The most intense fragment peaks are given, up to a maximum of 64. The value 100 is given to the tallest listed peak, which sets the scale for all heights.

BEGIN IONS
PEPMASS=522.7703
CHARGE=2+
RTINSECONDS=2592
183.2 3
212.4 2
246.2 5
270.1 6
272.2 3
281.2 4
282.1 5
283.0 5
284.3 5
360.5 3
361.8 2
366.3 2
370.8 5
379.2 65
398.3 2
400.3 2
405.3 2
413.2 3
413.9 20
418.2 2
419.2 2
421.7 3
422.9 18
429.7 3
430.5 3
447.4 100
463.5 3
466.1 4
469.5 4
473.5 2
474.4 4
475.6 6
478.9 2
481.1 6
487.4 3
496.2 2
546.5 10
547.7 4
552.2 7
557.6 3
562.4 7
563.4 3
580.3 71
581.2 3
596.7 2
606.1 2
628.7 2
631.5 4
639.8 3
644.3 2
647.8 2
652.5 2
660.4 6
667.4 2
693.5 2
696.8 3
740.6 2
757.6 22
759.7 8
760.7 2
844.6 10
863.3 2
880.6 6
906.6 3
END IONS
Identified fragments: b2-H2O (183.2); y7++ (379.2); y8-H2O++ (413.9); y8++ (422.9); y4 (447.4); y5 (546.5); y5 iso1 (547.7); b6-H2O (580.3); b6-H2O iso1 (581.2); y6 (660.4); b7-H2O (667.4); y7 (757.6); y8 (844.6); b9-H2O (880.6)
Candidate: EASPNVSNVK (0.99)
Monoisotopic mass: 1043.5247 Da
Mass error: +1.3 ppm
Bonds covered: 5 of 9
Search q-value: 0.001

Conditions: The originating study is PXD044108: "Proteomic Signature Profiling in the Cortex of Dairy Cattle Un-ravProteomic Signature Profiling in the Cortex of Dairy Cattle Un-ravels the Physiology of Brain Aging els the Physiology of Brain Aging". organism=Bos taurus. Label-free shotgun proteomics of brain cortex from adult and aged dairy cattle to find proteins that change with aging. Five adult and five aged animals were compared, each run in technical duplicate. Sample conditions: material: brain cortex; health: healthy; treatment: aged (16-24 years). The digest was prepared with trypsin. Spectra were recorded on LTQ Orbitrap using CID fragmentation. Fragments were measured at unit resolution, so match them within 0.5 m/z.